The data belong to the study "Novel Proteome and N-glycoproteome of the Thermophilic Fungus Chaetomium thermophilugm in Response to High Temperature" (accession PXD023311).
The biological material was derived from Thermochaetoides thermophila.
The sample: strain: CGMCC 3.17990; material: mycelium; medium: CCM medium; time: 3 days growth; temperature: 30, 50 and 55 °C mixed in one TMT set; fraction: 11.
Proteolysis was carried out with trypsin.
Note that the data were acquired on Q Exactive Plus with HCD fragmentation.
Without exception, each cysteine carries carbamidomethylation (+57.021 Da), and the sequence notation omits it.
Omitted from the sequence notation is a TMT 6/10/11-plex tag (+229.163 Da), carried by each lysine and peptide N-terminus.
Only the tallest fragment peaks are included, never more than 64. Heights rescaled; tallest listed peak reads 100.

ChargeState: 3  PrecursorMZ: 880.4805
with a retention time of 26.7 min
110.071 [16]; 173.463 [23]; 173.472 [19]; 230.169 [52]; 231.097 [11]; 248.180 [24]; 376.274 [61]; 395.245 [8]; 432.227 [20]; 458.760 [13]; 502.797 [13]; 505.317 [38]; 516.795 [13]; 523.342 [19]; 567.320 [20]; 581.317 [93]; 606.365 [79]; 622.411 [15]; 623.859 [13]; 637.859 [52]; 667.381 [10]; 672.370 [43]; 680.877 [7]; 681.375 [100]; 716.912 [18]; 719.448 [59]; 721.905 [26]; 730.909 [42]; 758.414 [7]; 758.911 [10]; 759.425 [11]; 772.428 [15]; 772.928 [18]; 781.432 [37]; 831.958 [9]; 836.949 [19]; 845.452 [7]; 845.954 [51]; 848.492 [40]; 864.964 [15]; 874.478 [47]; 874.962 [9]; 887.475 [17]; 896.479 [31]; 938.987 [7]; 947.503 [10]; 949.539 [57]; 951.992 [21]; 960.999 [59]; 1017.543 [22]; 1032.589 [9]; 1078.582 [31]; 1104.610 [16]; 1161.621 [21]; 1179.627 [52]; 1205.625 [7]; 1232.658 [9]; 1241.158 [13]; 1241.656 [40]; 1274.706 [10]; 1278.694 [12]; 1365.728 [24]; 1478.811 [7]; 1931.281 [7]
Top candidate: SDKGWEISVTETELTEK (almost certain, 99%)
PTMs: only the fixed ones | Calculated mass: 2638.4310 Da | Error: -4.3 ppm | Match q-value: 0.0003 | Organism: Chaetomium thermophilum | Observed mass: 2638.420 Da
What each peak is:
110.071 [16] ?; 173.463 [23] ?; 173.472 [19] ?; 230.169 [52] cleaved tag; 231.097 [11] int(TE); 248.180 [24] ?; 376.274 [61] y1; 395.245 [8] b3^2; 432.227 [20] b2; 458.760 [13] ?; 502.797 [13] ?; 505.317 [38] y2; 516.795 [13] b5^2; 523.342 [19] ?; 567.320 [20] ?; 581.317 [93] b6^2; 606.365 [79] y3; 622.411 [15] ?; 623.859 [13] ?; 637.859 [52] b7^2; 667.381 [10] ?; 672.370 [43] b8-18^2; 680.877 [7] ?; 681.375 [100] b8^2; 716.912 [18] ?; 719.448 [59] y4; 721.905 [26] b9-18^2; 730.909 [42] b9^2; 758.414 [7] ?; 758.911 [10] ?; 759.425 [11] ?; 772.428 [15] b10-18^2; 772.928 [18] b10-18^2 M+1; 781.432 [37] b10^2; 831.958 [9] ?; 836.949 [19] b11-18^2; 845.452 [7] ?; 845.954 [51] b11^2; 848.492 [40] y5; 864.964 [15] ?; 874.478 [47] parent-18^3; 874.962 [9] ?; 887.475 [17] b12-18^2; 896.479 [31] b12^2; 938.987 [7] ?; 947.503 [10] ?; 949.539 [57] y6; 951.992 [21] b13-18^2; 960.999 [59] b13^2; 1017.543 [22] b14^2; 1032.589 [9] b5; 1078.582 [31] y7; 1104.610 [16] y15^2; 1161.621 [21] b6; 1179.627 [52] y8; 1205.625 [7] ?; 1232.658 [9] ?; 1241.158 [13] ?; 1241.656 [40] ?; 1274.706 [10] b7; 1278.694 [12] y9; 1365.728 [24] y10; 1478.811 [7] y11; 1931.281 [7] ?